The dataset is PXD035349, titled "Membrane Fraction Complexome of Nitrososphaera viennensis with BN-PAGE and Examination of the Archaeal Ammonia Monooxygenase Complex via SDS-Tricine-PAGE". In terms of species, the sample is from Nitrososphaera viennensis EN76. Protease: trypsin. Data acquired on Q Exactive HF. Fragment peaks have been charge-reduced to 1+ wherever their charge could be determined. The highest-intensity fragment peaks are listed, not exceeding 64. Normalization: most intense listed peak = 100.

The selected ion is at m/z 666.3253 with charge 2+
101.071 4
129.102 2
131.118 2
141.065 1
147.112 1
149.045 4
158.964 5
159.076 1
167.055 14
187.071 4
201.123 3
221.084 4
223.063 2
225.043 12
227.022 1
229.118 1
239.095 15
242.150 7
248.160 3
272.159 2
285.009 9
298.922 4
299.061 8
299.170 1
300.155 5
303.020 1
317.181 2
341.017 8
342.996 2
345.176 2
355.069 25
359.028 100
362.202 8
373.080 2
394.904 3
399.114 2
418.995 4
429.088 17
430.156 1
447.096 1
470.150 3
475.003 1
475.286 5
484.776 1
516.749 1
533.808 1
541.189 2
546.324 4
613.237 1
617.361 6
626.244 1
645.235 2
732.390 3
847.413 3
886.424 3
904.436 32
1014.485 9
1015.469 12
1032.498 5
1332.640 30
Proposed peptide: ADIQGDDAALNTK
Reliability: 0.99
Chemical formula: C54H90N16O23
Backbone bonds with an ion: 11 of 12
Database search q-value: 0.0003
Protein: Uncharacterized protein (NVIE_024760, A0A060HTE5)
Position in protein: 91-103
Precursor neutral mass: 1330.636 Da
Residues the ladder does not order: A1-D2
Labelled peaks:
  147.112 y1
  248.160 y2
  362.202 y3
  475.286 y4
  546.324 y5
  617.361 y6
  732.390 y7
  847.413 y8
  904.436 y9
  1032.498 y10
  516.749 y10 2+
  187.071 b2
  300.155 b3
  129.102 y1-H2O
  345.176 y3-NH3
  886.424 y9-H2O
  1014.485 y10-H2O
  1015.469 y10-NH3
  159.076 a2
  272.159 a3
  299.170 int. IQG
  101.071 immonium Q